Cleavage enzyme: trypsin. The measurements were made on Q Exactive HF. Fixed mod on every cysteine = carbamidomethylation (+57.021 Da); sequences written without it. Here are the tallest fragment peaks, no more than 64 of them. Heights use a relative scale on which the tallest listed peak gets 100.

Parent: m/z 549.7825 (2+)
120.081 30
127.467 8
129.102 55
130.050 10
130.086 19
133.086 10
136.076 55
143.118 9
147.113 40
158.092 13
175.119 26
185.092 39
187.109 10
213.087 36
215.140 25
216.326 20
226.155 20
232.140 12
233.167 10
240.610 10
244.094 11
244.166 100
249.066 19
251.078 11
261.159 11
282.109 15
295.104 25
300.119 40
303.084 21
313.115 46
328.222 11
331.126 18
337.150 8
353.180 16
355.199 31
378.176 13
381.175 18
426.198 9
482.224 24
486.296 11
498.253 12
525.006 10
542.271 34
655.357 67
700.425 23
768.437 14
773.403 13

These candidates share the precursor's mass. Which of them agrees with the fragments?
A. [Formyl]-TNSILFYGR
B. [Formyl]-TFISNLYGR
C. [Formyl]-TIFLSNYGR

A, namely [Formyl]-TNSILFYGR.

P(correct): 90%
Assignments: 120.081 imm F | 130.050 b1 | 136.076 imm Y | 158.092 y1-NH3 | 175.119 y1 | 232.140 y2 | 244.094 b2 | 313.115 b3-H2O | 331.126 b3 | 378.176 y3-NH3 | 426.198 b4-H2O | 542.271 y4 | 655.357 y5 | 768.437 y6